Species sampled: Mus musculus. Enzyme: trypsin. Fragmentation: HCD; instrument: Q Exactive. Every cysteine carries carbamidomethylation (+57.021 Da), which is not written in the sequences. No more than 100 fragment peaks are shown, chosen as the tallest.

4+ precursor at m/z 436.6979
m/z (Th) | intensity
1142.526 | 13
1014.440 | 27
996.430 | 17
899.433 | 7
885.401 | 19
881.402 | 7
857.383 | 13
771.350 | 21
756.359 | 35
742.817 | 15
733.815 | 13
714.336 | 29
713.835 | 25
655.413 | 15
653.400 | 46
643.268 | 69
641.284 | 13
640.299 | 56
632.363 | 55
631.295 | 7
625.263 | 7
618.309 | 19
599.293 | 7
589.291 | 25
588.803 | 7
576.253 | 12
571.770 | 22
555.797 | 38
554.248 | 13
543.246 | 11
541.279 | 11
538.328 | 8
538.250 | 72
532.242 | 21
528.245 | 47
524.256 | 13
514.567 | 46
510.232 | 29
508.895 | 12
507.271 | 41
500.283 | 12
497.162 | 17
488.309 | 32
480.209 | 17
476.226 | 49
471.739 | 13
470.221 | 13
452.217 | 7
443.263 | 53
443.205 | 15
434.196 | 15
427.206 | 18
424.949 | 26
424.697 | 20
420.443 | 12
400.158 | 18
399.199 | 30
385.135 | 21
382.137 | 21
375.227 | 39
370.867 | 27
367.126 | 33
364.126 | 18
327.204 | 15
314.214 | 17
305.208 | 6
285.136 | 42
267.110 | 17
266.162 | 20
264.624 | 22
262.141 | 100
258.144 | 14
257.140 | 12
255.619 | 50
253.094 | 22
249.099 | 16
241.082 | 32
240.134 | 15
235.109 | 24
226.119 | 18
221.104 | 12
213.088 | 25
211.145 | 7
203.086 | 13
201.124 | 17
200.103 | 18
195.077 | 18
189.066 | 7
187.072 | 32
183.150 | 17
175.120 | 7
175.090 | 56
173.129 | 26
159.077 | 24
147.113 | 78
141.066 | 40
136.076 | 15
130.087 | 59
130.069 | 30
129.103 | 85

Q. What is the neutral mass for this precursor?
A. Using (m/z − 1.00728) × 4, the mass is 1742.762 Da.

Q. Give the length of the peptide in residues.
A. Peptide length = 14 residues.

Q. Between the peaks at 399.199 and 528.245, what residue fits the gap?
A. The spacing comes out at 129.046. That corresponds to glutamate (E), residue mass 129.043.

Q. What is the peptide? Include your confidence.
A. MADFHKEELDEHDK
Estimated confidence: 0.99

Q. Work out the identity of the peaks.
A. 129.103 [y1-18], 130.087 [y1-17], 147.113 [y1], 159.077 [AD-28 internal], 175.090 [a2], 187.072 [AD internal], 200.103 [y3^2], 203.086 [b2], 240.134 [KE-18 internal], 249.099 [EH-18 internal], 253.094 [HD internal], 255.619 [y4-18^2], 257.140 [FH-28 internal], 258.144 [KE internal], 262.141 [y2], 264.624 [y4^2], 266.162 [HK internal], 267.110 [EH internal], 285.136 [FH internal], 364.126 [DEH-18 internal], 382.137 [DEH internal], 399.199 [y3], 427.206 [y10^3], 434.196 [y7-18^2], 443.205 [y7^2], 476.226 [y11^3], 497.162 [DEHD internal], 510.232 [y4-18], 514.567 [y12^3], 528.245 [y4], 538.250 [y13^3], 571.770 [y9^2], 625.263 [y5-18], 631.295 [y10-18^2], 640.299 [y10^2], 643.268 [y5], 713.835 [y11^2], 714.336 [y11^2 isotope], 756.359 [y6], 771.350 [y12^2], 885.401 [y7], 996.430 [y8-18], 1014.440 [y8], 1142.526 [y9]

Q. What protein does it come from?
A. Thyroid hormone receptor-associated protein 3 (Thrap3, Q569Z6), residues 419 to 432.

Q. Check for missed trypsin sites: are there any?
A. The number of missed sites is 1: after K6.

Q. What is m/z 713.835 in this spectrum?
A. For m/z 713.835, the assignment is y11^2: the last 11 residues (FHKEELDEHDK), charge 2+.

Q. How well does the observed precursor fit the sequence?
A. A theoretical m/z of 436.6965 puts the error at +3.1 ppm.